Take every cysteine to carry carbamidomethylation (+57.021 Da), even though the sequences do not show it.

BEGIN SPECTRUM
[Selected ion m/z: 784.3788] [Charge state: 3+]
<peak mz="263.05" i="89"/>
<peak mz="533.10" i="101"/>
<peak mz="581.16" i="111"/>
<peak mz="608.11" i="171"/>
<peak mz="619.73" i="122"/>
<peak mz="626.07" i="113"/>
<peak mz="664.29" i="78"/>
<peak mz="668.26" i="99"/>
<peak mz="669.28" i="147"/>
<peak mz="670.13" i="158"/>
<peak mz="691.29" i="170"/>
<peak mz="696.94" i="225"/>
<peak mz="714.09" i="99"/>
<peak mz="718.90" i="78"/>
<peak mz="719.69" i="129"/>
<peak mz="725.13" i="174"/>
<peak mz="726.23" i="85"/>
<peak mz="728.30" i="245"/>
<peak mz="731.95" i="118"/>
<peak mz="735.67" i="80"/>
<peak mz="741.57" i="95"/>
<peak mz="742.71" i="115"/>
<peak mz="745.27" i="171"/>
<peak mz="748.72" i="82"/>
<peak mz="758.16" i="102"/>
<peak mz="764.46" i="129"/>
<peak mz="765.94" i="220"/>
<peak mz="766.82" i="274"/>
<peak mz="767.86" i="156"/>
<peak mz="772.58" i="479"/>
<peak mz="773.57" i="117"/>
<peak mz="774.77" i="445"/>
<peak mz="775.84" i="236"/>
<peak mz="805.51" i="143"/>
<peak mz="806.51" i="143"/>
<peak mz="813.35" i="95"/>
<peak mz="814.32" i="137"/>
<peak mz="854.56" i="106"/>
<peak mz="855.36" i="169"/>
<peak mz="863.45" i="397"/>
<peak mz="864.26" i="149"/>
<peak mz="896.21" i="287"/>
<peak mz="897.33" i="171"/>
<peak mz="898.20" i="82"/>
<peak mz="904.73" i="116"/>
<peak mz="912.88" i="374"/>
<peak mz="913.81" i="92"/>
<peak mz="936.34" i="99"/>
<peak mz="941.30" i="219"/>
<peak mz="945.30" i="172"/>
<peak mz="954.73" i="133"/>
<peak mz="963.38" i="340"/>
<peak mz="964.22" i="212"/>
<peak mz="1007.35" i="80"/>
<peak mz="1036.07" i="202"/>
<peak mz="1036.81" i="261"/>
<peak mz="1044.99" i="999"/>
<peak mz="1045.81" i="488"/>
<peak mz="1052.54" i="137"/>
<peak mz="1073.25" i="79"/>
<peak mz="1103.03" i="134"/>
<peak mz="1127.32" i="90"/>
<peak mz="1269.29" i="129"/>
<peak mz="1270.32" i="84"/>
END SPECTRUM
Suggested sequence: VYYTVDKPTSDWNGGSGYITK (firm)
Share of listed intensity explained: 28%
Bonds covered: 10 of 20
Protein match: NADH-cytochrome b5 reductase (KP509_30G022700, A0A8T2R0T0)
Species: Ceratopteris richardii
Residues the ladder does not order: V1-Y2, D6-W12, N13-G14, G17-I19
Marked peaks: 1044.99 y19^2, 863.45 y16^2, 912.88 y17^2, 963.38 y18^2, 728.30 b12^2, 1052.54 b19^2, 814.32 b14^2, 1103.03 b20^2, 764.46 y8-18, 581.16 y5, 668.26 y6, 263.05 b2

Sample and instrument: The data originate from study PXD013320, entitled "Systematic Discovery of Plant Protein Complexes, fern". The sample analysed here came from Ceratopteris richardii. Experimental condition: run type: fraction series; material: frond extract; extract: native extract, size exclusion chromatography. Enzyme used for proteolysis: trypsin. For these measurements the instrument was Orbitrap Fusion. Fragment m/z values are accurate only to about 0.5.